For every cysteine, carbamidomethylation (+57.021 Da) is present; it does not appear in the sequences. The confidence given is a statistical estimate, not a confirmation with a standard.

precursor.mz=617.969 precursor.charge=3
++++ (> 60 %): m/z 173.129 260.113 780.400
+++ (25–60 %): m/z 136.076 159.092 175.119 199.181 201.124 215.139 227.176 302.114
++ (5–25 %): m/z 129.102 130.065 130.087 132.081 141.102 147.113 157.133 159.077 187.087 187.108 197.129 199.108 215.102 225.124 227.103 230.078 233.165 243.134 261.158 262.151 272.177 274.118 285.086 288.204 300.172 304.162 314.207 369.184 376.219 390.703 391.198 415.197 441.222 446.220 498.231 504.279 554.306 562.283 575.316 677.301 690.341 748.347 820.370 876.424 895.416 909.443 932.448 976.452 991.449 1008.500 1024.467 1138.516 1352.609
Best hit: SILWDVNDEPEIHER 99%
Molecular formula: C81H122N22O28
Matched intensity: 39%
Bond coverage: 11 of 14
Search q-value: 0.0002
From protein: Sulfatase domain-containing protein (CELE_Y41E3.1, O62436)
Precursor neutral mass: 1850.885 Da
Order not fixed by the main ion series: S1-I2, D5-V6, P10-E11
Matched peaks: 173.129: a2 | 780.400: y6 | 201.124: b2 | 159.092: immonium W | 175.119: y1 | 1138.516: y9 | 441.222: y3 | 415.197: internal LWD | 909.443: y7 | 554.306: y4 | 1024.467: y8 | 390.703: y6++ | 1352.609: y11 | 446.220: y7-H2O++ | 314.207: b3 | 304.162: y2

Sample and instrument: Species in the dataset: Caenorhabditis elegans and Homo sapiens. The enzyme used for digestion was trypsin. Measured on Q Exactive HF (HCD).